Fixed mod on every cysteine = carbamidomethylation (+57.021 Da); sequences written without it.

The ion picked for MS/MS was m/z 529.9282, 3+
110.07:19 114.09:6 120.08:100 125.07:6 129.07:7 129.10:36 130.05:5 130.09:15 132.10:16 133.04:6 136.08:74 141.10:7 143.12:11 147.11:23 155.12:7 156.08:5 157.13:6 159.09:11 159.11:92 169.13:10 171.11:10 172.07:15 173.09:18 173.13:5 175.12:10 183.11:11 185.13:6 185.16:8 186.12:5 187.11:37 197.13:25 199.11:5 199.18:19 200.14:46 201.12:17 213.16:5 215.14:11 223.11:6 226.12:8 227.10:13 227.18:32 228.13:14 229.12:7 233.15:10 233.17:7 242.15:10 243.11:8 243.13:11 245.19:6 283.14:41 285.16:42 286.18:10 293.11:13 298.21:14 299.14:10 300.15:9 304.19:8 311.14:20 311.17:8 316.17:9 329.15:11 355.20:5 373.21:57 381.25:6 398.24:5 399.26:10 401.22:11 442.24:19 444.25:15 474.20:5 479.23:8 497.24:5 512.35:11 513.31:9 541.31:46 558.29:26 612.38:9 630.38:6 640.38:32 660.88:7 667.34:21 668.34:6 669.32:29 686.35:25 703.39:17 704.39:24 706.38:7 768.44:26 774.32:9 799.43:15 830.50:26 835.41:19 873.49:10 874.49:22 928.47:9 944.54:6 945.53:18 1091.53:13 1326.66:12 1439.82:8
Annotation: y1 at 147.11 | y3 at 373.21 | y4 at 444.25 | y5 at 558.29 | y6 at 686.35 | y7 at 799.43 | y8 at 928.47 | y9 at 1091.53 | b2 at 187.11 | b4 at 497.24 | y1-H2O at 129.10 | y1-NH3 at 130.09 | y3-H2O at 355.20 | y6-H2O at 668.34 | y6-NH3 at 669.32 | b3-H2O at 316.17 | b4-H2O at 479.23 | a2 at 159.11 | int(FYY) at 474.20 | immonium F at 120.08 | immonium Y at 136.08
Match: SVFYYEIQNAPEK
Conf.: confident
PTMs: none
Monoisotopic mass: 1586.7617 Da
Backbone bonds with an ion: 9 of 12
Protein match: 14-3-3 domain-containing protein (NEMVEDRAFT_v1g104509, A7S4S2)
Location: 178-190
Species: Nematostella vectensis
Measured neutral mass: 1586.763 Da

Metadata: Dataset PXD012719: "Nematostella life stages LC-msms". The origin of the sample is Nematostella vectensis. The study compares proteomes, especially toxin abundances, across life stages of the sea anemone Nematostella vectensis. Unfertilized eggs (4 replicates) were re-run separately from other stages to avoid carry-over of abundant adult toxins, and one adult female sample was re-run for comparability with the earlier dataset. The sample was digested using trypsin. Run on Q Exactive. Multiply charged fragments may be listed at their singly charged m/z, since the data were charge-deconvoluted.